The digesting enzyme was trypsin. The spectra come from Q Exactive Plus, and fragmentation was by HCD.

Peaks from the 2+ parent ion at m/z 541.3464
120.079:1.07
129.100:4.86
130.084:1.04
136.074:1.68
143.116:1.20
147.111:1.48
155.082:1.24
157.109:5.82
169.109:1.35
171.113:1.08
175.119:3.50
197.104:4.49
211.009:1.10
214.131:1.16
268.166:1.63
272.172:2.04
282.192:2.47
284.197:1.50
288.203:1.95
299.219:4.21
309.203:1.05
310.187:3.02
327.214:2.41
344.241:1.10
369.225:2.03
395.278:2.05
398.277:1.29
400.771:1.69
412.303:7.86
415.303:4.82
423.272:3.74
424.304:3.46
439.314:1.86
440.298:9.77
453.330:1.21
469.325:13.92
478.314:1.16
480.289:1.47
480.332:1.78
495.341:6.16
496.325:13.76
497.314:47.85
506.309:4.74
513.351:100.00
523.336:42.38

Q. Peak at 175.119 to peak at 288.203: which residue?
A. For a gap of 113.084, the match is leucine or isoleucine (L/I), with residue mass 113.084.

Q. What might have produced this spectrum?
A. RGLLEKPLR
Assignment confidence: secure
Other possibilities: none close

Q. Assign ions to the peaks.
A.
  157.109 y1-H2O
  171.113 int GL
  175.119 y1
  197.104 b2-NH3
  214.131 b2
  284.197 int GLL
  288.203 y2
  299.219 a3
  309.203 b3-H2O
  310.187 b3-NH3
  327.214 b3
  412.303 a4
  423.272 b4-NH3
  440.298 b4
  495.341 y4-H2O
  496.325 y4-NH3
  513.351 y4

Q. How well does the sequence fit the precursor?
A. The theoretical value, m/z 541.3457, yields a relative error of +1.4 ppm.

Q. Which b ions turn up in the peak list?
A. b2, b3 and b4.

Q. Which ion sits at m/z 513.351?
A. The peak at m/z 513.351 is y4: the last 4 residues (KPLR), charge 1+.

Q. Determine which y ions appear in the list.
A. y1, y2 and y4.